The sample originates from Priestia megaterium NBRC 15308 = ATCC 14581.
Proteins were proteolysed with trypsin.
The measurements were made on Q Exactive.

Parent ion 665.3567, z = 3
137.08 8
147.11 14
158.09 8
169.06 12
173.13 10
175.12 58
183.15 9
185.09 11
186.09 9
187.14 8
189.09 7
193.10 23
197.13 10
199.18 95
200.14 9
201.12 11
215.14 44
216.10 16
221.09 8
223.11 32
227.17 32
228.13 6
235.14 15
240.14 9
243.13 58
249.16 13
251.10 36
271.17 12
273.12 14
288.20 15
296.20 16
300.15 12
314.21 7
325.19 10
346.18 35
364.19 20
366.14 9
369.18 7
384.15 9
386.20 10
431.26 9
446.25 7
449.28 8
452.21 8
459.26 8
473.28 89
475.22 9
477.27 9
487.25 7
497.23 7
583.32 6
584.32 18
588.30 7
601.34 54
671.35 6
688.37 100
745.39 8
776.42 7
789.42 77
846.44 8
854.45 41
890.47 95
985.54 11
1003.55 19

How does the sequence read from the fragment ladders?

For the precursor at m/z 665.3567 in charge state 3+, the neutral mass is 1993.048 Da.

y series, C-terminal residue first, counted from water plus a proton (19.018):
y1 175.12: +156.10 = R
y2 288.20: +113.08 = L/I
y4 473.28: +185.08 = a gap that fits A + N, or G + Q (order open)
y5 601.34: +128.06 = Q
y6 688.37: +87.03 = S
y7 789.42: +101.05 = T
y8 890.47: +101.05 = T
y9 1003.55: +113.08 = L/I
Last y -> MH+ (whole peptide): 990.51 = a stretch of undetermined residues

b series read N-terminus first; origin at a proton (1.007):
b2 227.17: +226.16 = a mass that would fit L/I + L/I
b3 314.21: +87.04 = S
b4 477.27: +163.06 = Y
b? 776.42: +299.15 = a gap that fits L/I + W (order open)

Between the cleavages of b 776.42 and y 1003.55, by the precursor mass: 215.09 = a gap that fits N + T, or Q + S (order open)

So far the sequence reads [226.16 Da]SY[299.15 Da][215.09 Da]LTTSQ[185.08 Da]LR, with masses in place of the unread parts. Any L could be I.

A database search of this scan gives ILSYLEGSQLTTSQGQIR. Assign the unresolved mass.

Gap 226.16 -> IL (226.168)
Gap 299.15 -> LEG (299.148)
Gap 215.09 -> SQ (215.091)
Gap 185.08 -> GQ (185.080)
Total: 1993.048 Da calculated, 1993.048 Da from the precursor.

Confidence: 0.99
Annotation:
688.37 → y6
199.18 → a2
890.47 → y8
473.28 → y4
789.42 → y7
175.12 → y1
243.13 → internal LE
601.34 → y5
215.14 → internal LT
251.10 → internal SY
346.18 → internal LSY-H2O
223.11 → internal SY-CO
227.17 → b2
364.19 → internal LSY
1003.55 → y9
584.32 → y5-NH3
296.20 → b3-H2O
216.10 → internal SQ
288.20 → y2
273.12 → internal GSQ
271.17 → y2-NH3
300.15 → internal LEG
985.54 → y9-H2O
201.12 → internal LS
173.13 → internal LS-CO
197.13 → internal LT-H2O
386.20 → internal GSQL
477.27 → b4
186.09 → internal QG
187.14 → internal LT-CO
449.28 → a4
459.26 → b4-H2O
158.09 → y1-NH3
189.09 → internal TS
776.42 → b7
314.21 → b3
671.35 → y6-NH3